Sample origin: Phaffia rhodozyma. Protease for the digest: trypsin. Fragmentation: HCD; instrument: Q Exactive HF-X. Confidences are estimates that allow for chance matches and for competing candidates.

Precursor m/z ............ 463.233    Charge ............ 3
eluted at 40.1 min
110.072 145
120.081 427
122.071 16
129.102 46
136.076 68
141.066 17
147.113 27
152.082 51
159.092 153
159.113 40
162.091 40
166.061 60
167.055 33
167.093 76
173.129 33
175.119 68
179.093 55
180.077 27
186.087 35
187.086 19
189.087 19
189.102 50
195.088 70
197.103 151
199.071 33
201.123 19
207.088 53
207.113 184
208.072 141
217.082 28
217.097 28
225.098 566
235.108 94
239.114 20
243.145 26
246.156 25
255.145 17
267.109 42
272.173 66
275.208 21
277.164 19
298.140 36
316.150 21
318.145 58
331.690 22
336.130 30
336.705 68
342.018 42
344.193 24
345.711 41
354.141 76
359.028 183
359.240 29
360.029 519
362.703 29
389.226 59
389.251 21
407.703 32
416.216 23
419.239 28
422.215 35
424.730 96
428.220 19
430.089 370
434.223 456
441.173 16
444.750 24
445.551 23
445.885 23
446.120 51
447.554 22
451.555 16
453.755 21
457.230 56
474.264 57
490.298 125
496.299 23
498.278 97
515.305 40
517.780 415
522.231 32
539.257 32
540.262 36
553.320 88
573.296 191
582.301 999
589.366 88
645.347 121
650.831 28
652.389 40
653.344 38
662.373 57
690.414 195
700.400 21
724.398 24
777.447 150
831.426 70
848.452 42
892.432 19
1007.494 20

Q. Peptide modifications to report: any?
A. None.

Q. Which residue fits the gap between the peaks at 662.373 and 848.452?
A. The gap is 186.079, which matches tryptophan (W), residue mass 186.079.

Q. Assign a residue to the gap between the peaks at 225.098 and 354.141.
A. Subtraction gives 129.043, which matches the residue mass of glutamate (E) (129.043).

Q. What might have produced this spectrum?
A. SHESVWFSRPR
Match confidence: secure, 99%

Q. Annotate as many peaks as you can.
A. 110.072 imm. H | 120.081 imm. F | 159.092 imm. W | 175.119 y1 | 189.087 internal ES-CO | 197.103 a2 | 199.071 internal ES-H2O | 207.088 b2-H2O | 207.113 internal FS-CO | 217.082 internal ES | 217.097 internal FS-H2O | 225.098 b2 | 235.108 internal FS | 239.114 internal HE-CO | 255.145 y2-NH3 | 267.109 internal HE | 272.173 y2 | 298.140 internal ESV-H2O | 316.150 internal ESV | 331.690 y5²⁺ | 336.130 b3-H2O | 354.141 b3 | 416.216 y6-NH3²⁺ | 424.730 y6²⁺ | 434.223 y10³⁺ | 441.173 b4 | 457.230 parent-H2O³⁺ | 474.264 y7²⁺ | 498.278 y4-NH3 | 515.305 y4 | 517.780 y8²⁺ | 522.231 b5-H2O | 573.296 y9-H2O²⁺ | 582.301 y9²⁺ | 645.347 y5-NH3 | 650.831 y10²⁺ | 662.373 y5 | 831.426 y6-NH3 | 848.452 y6